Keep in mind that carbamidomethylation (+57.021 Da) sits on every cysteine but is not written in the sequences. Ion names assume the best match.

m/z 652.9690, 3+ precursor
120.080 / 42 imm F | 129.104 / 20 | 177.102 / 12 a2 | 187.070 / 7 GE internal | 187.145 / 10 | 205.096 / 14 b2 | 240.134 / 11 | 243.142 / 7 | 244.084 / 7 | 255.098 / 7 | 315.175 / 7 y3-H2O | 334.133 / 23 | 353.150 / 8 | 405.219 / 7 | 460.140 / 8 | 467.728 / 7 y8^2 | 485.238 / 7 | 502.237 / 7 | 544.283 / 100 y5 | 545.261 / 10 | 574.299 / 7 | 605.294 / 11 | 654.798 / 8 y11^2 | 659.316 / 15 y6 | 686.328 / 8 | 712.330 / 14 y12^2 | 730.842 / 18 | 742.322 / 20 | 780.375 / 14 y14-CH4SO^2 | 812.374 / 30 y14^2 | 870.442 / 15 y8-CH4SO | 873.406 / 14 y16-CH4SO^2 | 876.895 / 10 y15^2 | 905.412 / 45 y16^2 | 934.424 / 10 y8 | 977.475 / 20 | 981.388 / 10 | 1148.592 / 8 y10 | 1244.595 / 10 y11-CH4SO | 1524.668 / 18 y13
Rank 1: FGEVTDCTIKM[Oxidation]DPNTGR (fairly confident)
PTMs: oxidation on M11; Formula: C80H129N23O30S2; Precursor error: +6.9 ppm; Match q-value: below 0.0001; Measured neutral mass: 1955.885 Da; Order taken from the database: T8-I9, K10-M11, P13-R17

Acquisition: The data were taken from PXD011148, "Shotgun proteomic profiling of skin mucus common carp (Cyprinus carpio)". The sample was taken from Cyprinus carpio. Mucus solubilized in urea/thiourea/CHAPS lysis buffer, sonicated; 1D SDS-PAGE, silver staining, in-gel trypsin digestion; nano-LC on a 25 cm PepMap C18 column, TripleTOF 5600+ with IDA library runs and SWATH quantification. Sample details: material: skin mucus; treatment: Ichthyophthirius multifiliis exposure by cohabitation; time: 9 days post-exposure; group: exposed 9 days. Proteolytic enzyme: trypsin. Tandem mass spectra were obtained on TripleTOF 5600.